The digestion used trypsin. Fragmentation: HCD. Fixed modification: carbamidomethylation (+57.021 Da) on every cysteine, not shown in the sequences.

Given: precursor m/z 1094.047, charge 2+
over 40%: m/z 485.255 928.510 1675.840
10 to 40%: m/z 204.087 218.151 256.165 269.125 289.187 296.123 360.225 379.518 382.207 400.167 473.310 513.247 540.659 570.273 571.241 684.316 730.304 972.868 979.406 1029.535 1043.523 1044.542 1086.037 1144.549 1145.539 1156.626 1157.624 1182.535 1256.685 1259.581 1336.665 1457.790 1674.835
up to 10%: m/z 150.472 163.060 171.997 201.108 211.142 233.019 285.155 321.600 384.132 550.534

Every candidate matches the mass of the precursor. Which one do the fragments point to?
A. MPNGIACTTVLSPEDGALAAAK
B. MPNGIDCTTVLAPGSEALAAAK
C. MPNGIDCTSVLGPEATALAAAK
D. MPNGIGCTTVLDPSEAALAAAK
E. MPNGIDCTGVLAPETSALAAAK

D, that is, MPNGIGCTTVLDPSEAALAAAK.

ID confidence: 99%
Explained peaks: 218.151 -> y2 | 289.187 -> y3 | 360.225 -> y4 | 473.310 -> y5 | 928.510 -> y10 | 1156.626 -> y12 | 1457.790 -> y15 | 1674.835 -> y17 | 400.167 -> b4 | 513.247 -> b5 | 570.273 -> b6 | 730.304 -> b7 | 1144.549 -> b11 | 1259.581 -> b12 | 201.108 -> a2 | 485.255 -> a5 | 256.165 -> internal AAL | 269.125 -> internal PNG | 285.155 -> internal NGI | 382.207 -> internal PNGI | 1157.624 -> y12+i | 1675.840 -> y17+i